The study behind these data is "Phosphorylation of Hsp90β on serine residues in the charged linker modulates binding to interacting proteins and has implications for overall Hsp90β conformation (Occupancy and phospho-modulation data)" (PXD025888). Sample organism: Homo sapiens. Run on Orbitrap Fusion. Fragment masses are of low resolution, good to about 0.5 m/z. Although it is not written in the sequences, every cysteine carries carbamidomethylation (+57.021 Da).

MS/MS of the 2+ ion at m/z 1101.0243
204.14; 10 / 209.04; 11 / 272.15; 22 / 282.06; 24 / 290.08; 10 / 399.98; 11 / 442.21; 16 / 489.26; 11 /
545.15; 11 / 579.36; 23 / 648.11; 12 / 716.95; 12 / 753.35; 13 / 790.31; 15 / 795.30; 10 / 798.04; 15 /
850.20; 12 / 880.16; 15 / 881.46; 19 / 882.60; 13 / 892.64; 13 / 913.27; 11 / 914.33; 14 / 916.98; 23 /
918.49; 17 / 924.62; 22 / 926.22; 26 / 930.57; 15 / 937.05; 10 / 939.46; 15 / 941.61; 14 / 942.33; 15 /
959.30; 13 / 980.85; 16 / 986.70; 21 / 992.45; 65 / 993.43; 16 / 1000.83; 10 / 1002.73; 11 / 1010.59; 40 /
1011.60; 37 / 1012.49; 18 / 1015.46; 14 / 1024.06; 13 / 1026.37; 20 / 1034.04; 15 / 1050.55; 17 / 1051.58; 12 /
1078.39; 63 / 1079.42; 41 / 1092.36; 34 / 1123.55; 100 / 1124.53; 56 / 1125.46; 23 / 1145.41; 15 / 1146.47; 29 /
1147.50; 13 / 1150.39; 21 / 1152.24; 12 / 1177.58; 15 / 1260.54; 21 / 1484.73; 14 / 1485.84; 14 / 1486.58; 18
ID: SLCEQVSHHPPAAAHHAESK[+8.0142]
Confidence: very strong
Also possible: none
Modified residues: a heavy SILAC label on K20
Chemical formula: C86[13C]6H141N29[15N]2O30S
Bonds covered: 7 of 19
Neutral mass: 2200.034 Da
Order not fixed by the main ion series: S1-L2, C3-V6, S7-H8, P11-H16, A17-S19
Assigned peaks:
204.14; 10 [?] / 209.04; 11 [?] / 272.15; 22 [?] / 282.06; 24 [?] / 290.08; 10 [?] / 399.98; 11 [?] / 442.21; 16 [y4] / 489.26; 11 [?] /
545.15; 11 [?] / 579.36; 23 [?] / 648.11; 12 [?] / 716.95; 12 [?] / 753.35; 13 [?] / 790.31; 15 [?] / 795.30; 10 [?] / 798.04; 15 [?] /
850.20; 12 [?] / 880.16; 15 [?] / 881.46; 19 [?] / 882.60; 13 [?] / 892.64; 13 [?] / 913.27; 11 [a8] / 914.33; 14 [?] / 916.98; 23 [?] /
918.49; 17 [?] / 924.62; 22 [?] / 926.22; 26 [?] / 930.57; 15 [?] / 937.05; 10 [?] / 939.46; 15 [?] / 941.61; 14 [?] / 942.33; 15 [?] /
959.30; 13 [?] / 980.85; 16 [?] / 986.70; 21 [?] / 992.45; 65 [?] / 993.43; 16 [?] / 1000.83; 10 [y18²⁺] / 1002.73; 11 [?] / 1010.59; 40 [?] /
1011.60; 37 [?] / 1012.49; 18 [?] / 1015.46; 14 [?] / 1024.06; 13 [b19²⁺] / 1026.37; 20 [y10] / 1034.04; 15 [?] / 1050.55; 17 [?] / 1051.58; 12 [?] /
1078.39; 63 [b9] / 1079.42; 41 [b9+i] / 1092.36; 34 [precursor-H2O²⁺] / 1123.55; 100 [y11] / 1124.53; 56 [y11+i] / 1125.46; 23 [?] / 1145.41; 15 [?] / 1146.47; 29 [?] /
1147.50; 13 [?] / 1150.39; 21 [?] / 1152.24; 12 [?] / 1177.58; 15 [?] / 1260.54; 21 [y12] / 1484.73; 14 [y14] / 1485.84; 14 [y14+i] / 1486.58; 18 [?]